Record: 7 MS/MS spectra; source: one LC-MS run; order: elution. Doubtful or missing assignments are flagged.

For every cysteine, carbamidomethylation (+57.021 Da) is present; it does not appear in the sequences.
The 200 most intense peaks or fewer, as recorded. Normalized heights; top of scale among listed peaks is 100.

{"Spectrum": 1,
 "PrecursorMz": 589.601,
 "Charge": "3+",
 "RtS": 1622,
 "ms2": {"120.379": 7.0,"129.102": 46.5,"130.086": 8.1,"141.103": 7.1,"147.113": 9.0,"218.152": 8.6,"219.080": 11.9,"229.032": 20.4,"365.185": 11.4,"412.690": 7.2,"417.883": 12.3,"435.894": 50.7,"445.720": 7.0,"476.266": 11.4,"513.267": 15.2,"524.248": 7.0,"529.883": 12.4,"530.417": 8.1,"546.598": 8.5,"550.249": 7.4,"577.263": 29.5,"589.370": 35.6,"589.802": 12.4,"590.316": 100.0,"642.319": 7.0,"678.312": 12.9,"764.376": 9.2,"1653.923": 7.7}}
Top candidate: no reliable match

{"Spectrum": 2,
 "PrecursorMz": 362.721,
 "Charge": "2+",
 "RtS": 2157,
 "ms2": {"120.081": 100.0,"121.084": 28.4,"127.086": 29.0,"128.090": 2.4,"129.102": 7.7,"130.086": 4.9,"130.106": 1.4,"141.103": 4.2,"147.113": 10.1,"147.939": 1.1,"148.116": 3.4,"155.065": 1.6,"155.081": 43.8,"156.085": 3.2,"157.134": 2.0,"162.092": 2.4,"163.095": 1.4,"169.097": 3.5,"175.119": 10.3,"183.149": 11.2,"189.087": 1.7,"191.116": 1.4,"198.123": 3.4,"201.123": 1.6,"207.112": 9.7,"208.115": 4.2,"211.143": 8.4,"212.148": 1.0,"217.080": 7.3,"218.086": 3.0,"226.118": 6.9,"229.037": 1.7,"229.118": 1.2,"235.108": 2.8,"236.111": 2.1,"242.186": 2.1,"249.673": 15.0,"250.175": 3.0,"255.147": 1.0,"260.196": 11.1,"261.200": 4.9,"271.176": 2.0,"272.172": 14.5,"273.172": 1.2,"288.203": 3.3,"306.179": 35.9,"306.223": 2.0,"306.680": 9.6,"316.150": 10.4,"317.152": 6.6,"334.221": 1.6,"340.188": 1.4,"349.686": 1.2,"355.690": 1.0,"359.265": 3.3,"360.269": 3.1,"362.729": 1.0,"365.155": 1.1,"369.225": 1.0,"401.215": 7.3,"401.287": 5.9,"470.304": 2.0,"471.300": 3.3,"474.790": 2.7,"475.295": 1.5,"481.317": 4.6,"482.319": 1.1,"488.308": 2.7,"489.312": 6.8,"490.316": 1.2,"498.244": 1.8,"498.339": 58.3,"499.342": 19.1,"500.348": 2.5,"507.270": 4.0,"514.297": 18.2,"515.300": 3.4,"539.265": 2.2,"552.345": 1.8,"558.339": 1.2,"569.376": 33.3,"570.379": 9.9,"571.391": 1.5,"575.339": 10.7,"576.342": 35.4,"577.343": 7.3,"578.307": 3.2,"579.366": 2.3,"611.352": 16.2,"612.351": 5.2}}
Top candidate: no confident match

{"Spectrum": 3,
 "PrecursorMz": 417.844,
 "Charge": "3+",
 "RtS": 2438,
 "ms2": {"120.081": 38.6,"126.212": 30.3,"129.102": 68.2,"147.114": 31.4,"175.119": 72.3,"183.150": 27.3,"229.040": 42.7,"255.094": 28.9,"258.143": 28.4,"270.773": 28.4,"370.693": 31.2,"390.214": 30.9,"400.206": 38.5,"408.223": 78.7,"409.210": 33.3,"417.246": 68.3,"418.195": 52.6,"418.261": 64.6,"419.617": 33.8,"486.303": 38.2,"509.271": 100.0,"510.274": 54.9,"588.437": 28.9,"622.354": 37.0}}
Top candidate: unidentified

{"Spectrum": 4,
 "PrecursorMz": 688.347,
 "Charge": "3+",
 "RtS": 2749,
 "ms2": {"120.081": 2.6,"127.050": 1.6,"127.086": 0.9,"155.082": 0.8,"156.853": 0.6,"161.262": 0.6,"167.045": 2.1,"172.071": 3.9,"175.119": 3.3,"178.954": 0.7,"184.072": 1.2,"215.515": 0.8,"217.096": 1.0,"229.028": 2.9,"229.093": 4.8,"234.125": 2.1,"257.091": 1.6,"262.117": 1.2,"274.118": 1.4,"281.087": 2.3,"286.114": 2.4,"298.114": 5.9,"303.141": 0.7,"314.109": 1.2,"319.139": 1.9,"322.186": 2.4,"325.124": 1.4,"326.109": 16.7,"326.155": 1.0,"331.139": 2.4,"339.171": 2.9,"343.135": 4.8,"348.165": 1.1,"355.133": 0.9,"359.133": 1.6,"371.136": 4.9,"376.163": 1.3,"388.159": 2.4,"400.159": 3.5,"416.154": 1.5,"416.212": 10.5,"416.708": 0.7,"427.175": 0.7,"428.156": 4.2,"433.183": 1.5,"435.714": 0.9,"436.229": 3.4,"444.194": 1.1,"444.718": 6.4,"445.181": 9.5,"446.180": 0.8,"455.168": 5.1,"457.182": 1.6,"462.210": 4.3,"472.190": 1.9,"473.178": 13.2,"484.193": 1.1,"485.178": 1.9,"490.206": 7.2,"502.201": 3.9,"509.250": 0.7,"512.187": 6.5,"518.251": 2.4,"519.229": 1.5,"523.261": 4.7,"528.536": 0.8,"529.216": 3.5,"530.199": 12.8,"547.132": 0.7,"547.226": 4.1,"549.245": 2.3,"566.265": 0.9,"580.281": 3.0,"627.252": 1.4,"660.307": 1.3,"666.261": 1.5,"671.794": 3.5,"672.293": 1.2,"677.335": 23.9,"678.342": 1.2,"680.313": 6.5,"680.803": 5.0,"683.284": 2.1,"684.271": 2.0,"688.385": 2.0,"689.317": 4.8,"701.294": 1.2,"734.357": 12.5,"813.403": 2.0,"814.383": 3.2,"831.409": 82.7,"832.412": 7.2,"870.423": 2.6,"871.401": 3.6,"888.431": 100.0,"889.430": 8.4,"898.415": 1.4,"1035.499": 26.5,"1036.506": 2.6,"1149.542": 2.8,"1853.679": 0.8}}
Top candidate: GGGGGGNGIRDIFKQNISCR
How sure: 35%
Next best: anything else - 65%
Peak annotations: 888.431 is y7-NH3, 1035.499 is y8-NH3, 889.430 is y7-NH3 M+1, 444.718 is y7-NH3(2+), 229.093 is b4, 343.135 is b6, 172.071 is b3, 175.119 is y1, 120.081 is Imm-F, 1036.506 is y8-NH3 M+1, 870.423 is a11, 518.251 is y8-NH3(2+), 286.114 is b5, 457.182 is b7, 898.415 is b11, 325.124 is b6-H2O

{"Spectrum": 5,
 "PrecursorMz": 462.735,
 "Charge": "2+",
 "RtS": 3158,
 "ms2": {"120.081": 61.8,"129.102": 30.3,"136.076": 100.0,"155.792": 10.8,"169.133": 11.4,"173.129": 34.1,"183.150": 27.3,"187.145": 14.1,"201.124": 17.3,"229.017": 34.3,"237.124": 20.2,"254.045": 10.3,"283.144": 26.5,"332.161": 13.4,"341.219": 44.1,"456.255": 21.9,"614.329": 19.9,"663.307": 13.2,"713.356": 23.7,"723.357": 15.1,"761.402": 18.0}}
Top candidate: YFICPPK
How sure: 75%
Next best: anything else - 25%
Peak annotations: 136.076 is Imm-Y, 120.081 is Imm-F, 341.219 is y3, 129.102 is y1-H2O, 283.144 is a2, 614.329 is y5, 761.402 is y6, 663.307 is b5-H2O

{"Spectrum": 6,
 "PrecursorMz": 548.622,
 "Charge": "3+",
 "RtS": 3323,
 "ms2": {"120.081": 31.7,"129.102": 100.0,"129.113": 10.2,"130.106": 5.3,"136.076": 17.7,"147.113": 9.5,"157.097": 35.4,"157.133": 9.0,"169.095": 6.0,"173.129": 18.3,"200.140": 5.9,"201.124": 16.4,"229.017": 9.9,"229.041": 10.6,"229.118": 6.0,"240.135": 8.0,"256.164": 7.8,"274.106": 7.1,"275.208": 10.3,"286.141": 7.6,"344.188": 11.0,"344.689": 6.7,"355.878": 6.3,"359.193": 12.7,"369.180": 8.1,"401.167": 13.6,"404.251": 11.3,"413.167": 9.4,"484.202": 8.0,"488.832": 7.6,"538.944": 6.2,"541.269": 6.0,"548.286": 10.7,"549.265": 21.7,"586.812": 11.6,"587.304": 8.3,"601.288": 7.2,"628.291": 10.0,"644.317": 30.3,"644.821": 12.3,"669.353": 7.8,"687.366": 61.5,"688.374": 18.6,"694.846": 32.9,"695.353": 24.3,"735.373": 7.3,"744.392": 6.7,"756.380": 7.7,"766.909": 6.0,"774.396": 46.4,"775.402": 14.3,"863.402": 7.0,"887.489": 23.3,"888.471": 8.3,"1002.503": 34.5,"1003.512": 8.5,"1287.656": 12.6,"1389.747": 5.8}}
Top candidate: no peptide assigned

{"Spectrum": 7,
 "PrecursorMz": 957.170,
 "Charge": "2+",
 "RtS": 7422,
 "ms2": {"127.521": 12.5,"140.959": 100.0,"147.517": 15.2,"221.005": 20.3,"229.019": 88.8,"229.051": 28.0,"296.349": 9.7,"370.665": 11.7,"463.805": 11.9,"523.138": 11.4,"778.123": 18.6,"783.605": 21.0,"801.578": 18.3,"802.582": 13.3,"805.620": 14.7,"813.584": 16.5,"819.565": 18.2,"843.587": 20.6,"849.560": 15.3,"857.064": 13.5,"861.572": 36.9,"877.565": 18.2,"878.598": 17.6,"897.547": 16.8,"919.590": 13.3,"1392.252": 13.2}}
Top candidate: no peptide assigned

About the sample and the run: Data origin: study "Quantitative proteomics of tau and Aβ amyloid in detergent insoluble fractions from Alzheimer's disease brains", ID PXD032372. Sample species: Homo sapiens. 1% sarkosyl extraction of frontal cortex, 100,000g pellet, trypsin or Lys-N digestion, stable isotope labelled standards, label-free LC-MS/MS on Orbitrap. Sample conditions: material: frontal cortex; clinical group: Alzheimer's disease. Protease for the digest: trypsin. Instrument = Orbitrap Eclipse; fragmentation = HCD.